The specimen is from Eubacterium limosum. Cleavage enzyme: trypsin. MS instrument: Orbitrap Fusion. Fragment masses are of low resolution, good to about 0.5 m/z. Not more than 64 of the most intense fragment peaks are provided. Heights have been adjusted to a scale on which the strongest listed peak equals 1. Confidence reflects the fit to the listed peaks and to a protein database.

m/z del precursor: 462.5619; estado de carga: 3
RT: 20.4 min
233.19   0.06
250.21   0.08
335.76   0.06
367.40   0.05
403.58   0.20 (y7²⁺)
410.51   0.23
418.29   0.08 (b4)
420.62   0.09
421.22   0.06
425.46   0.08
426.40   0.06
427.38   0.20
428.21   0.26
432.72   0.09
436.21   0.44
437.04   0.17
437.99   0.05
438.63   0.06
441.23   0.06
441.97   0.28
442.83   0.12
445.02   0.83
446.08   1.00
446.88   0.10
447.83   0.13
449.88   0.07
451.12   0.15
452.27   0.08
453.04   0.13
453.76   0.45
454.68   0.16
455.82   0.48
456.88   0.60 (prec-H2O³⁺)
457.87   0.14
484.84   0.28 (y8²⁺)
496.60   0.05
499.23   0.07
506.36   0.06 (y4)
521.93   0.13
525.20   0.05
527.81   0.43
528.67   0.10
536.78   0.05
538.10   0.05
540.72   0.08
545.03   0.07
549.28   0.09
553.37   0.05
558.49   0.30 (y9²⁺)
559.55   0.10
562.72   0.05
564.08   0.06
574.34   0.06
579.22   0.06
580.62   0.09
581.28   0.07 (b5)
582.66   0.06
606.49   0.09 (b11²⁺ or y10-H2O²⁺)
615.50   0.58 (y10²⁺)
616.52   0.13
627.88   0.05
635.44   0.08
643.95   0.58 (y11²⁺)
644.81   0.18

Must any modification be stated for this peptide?
No.

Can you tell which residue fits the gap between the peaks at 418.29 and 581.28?
A gap of 162.99 fits tyrosine (Y), residue mass 163.06.

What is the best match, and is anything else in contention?
VGNFYIADGHHR
Confidence in the match: 99%
Other candidates: n/a

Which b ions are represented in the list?
b4 and b5.